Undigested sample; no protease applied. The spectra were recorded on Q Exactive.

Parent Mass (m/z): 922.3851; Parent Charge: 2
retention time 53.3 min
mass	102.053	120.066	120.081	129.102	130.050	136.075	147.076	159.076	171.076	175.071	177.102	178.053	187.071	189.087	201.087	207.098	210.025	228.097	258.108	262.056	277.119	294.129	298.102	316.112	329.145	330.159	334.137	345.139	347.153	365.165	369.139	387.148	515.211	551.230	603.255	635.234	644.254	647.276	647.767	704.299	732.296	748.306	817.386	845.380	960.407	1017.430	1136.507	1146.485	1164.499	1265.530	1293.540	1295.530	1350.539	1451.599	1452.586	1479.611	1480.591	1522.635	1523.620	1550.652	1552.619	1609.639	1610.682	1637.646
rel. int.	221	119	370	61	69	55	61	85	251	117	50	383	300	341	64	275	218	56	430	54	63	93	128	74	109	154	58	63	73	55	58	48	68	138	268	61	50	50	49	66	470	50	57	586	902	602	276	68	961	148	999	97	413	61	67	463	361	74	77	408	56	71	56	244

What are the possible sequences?
[Acetyl]-MRSGEELDGFEGEASST (confidence 99%)

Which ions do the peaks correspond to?
120.066 is y1, 207.098 is y2, 294.129 is y3, 365.165 is y4, 551.230 is y6, 330.159 is b2, 603.255 is b5, 732.296 is b6, 845.380 is b7, 960.407 is b8, 1017.430 is b9, 1164.499 is b10, 1293.540 is b11, 647.276 is b11^2+, 1479.611 is b13, 1550.652 is b14, 102.053 is y1-H2O, 189.087 is y2-H2O, 347.153 is y4-H2O, 1146.485 is b10-H2O, 704.299 is a6, 817.386 is a7, 1136.507 is a10, 1451.599 is a13, 147.076 is int. SS-CO, 159.076 is int. AS, 175.071 is int. SS, 187.071 is int. GE, 201.087 is int. EA, 258.108 is int. GEA, 277.119 is int. FE, 298.102 is int. GEE-H2O, 316.112 is int. GEE, 334.137 is int. GFE, 345.139 is int. GEAS, 387.148 is int. EGEA, 120.081 is immonium F

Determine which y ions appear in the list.
y1, y2, y3, y4 and y6.

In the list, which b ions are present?
b2, b5, b6, b7, b8, b9, b10, b11, b13 and b14.

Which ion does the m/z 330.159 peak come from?
The annotation at m/z 330.159 is b2, which stands for the first 2 residues (MR), charge 1+.

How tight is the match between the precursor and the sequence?
Taking 922.3862 as the calculated m/z, the error equals -1.2 ppm.